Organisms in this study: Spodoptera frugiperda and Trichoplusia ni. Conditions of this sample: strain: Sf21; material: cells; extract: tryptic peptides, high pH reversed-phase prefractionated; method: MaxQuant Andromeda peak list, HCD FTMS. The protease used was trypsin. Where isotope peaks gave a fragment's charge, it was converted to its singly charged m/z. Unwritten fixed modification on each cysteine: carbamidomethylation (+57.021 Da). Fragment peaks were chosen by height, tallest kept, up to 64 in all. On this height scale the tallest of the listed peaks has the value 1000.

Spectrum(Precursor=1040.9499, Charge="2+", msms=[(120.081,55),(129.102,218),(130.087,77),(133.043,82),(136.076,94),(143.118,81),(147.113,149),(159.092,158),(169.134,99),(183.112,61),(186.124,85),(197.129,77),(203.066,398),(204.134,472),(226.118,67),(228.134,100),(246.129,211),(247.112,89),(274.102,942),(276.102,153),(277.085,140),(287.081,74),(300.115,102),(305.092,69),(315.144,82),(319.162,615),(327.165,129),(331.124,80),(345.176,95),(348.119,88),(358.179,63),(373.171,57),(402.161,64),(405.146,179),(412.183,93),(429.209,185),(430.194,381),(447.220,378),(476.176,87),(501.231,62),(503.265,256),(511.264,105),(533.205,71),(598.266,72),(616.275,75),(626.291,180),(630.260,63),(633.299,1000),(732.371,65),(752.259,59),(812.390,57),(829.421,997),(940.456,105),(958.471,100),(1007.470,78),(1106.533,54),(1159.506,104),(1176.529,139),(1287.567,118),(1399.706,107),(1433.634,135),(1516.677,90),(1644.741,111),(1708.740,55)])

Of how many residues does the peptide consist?
18 residues long.

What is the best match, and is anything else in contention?
SDAVGAM[Oxidation]EQW[Dioxidation]EPVWQDGK, 90%

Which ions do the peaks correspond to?
- 633.299: y5
- 829.421: y7
- 274.102: b3
- 319.162: y3
- 204.134: y2
- 203.066: b2
- 430.194: b5
- 447.220: y4
- 129.102: y1-18
- 429.209: y4-18
- 626.291: PVWQD internal
- 405.146: M[Oxidation]EQ internal
- 159.092: imm. W
- 276.102: GAM[Oxidation] internal
- 147.113: y1
- 277.085: M[Oxidation]E internal
- 1176.529: y9
- 1433.634: y11
- 1287.567: y10-17
- 511.264: PVWQ internal
- 940.456: y8-18
- 1159.506: y9-17
- 958.471: y8
- 228.134: AVG internal
- 169.134: PV-28 internal
- 345.176: a4
- 412.183: b5-18
- 1516.677: y12-64
- 348.119: W[Dioxidation]E internal
- 476.176: EQW[Dioxidation] internal
- 186.124: y2-18
- 315.144: WQ internal
- 197.129: PV internal
- 130.087: y1-17
- 616.275: y5-17
- 732.371: y6
- 630.260: b7-18
- 501.231: b6
- 812.390: y7-17
- 373.171: b4
- 1708.740: y14

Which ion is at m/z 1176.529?
m/z 1176.529 corresponds to y9, i.e. the last 9 residues (WEPVWQDGK), charge 1+.

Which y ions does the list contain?
y1, y2, y3, y4, y5, y6, y7, y8, y9, y11 and y14.

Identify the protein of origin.
Protein FRG1 homolog (SFRICE_005751, A0A2H1W657, Spodoptera frugiperda), residues 128 to 145; the same sequence is also encoded elsewhere (other genes: 1).

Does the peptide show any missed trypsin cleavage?
Zero.